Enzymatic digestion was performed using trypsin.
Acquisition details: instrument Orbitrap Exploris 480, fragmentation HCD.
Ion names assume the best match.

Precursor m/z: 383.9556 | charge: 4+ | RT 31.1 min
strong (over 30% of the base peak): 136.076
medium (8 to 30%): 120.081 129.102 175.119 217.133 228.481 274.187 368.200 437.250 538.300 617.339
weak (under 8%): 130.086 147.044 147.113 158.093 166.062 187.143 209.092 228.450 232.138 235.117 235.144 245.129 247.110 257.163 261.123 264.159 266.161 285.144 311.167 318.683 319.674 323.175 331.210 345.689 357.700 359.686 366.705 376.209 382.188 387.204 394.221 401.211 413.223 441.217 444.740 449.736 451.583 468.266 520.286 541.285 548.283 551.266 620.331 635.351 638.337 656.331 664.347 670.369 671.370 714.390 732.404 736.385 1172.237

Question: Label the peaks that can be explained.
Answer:
175.119: y1+ +R
274.187: y2+ +V
437.250: y3+ +Y
538.300: y4+ +T
635.351: y5+ +P
732.404: y6+ +P
366.705: y6++
261.123: b2+ +YP
449.736: b7++
158.093: y1-NH3+
257.163: y2-NH3+
520.286: y4-H2O+
617.339: y5-H2O+
714.390: y6-H2O+
357.700: y6-H2O++
441.217: b7-NH3++
217.133: internal PF-CO
245.129: internal PF
266.161: internal HK
382.188: internal PFH
394.221: internal HKQ
541.285: internal FHKQ
638.337: internal PFHKQ
120.081: imm F
136.076: imm Y

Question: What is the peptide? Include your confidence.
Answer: YPFHKQPPTYVR
Chance of being right: 0.99

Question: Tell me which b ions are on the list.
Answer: b2 and b7.

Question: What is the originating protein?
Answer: Lipase maturation factor 2 (LMF2, Q9BU23), residues 547 to 558.

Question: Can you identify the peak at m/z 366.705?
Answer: At m/z 366.705: y6++, corresponding to the last 6 residues (PPTYVR), charge 2+.